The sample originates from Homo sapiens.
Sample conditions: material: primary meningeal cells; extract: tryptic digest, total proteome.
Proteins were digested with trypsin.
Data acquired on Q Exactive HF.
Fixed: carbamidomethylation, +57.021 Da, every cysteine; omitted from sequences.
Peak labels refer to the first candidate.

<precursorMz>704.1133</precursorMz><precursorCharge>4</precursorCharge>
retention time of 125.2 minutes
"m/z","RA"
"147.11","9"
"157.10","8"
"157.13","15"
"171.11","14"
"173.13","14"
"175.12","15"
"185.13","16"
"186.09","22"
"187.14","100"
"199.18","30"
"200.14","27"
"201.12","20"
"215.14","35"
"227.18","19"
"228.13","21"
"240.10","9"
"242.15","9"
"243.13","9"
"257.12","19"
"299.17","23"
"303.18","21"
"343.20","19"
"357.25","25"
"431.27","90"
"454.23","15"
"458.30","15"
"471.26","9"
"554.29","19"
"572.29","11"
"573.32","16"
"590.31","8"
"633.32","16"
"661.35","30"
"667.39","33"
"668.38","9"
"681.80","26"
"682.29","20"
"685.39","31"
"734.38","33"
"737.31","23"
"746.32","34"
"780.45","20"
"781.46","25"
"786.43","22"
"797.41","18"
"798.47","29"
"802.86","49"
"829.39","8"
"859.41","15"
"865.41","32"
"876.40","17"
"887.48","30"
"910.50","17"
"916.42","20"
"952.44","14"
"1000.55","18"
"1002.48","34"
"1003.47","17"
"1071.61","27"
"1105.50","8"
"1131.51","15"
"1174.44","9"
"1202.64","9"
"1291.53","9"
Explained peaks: y1 (147.11); y3 (431.27); y5 (633.32); y6 (734.38); y7 (865.41); y8 (1002.48); y9 (1131.51); y10 (1291.53); y11^2+ (681.80); y12^2+ (746.32); y13^2+ (802.86); y14^2+ (859.41); y15^2+ (916.42); b2 (215.14); b3 (343.20); b4 (471.26); b5 (572.29); b6 (685.39); b7 (798.47); y12-H2O^2+ (737.31); b4-NH3 (454.23); b5-H2O (554.29); b6-H2O (667.39); b7-H2O (780.45); b7-NH3 (781.46); a2 (187.14); internal LA-CO (157.13); internal LA (185.13); internal AN (186.09); internal LI-CO (199.18); internal NI-CO (200.14); internal LI (227.18); internal NI (228.13); internal IQ (242.15); internal LE (243.13); internal QQ (257.12); internal LAN (299.17)
Rank 1: TIQQTLILANILEACEHMTSDQRK
Confidence: very strong, 99%
Share of listed intensity explained: 69% | From protein: Exosome complex component RRP40 (EXOSC3, Q9NQT5) | Residues: 243-266 | Species: Homo sapiens | Order not shown by the fragments: T1-I2, L8-A9, S20-D21, Q22-R23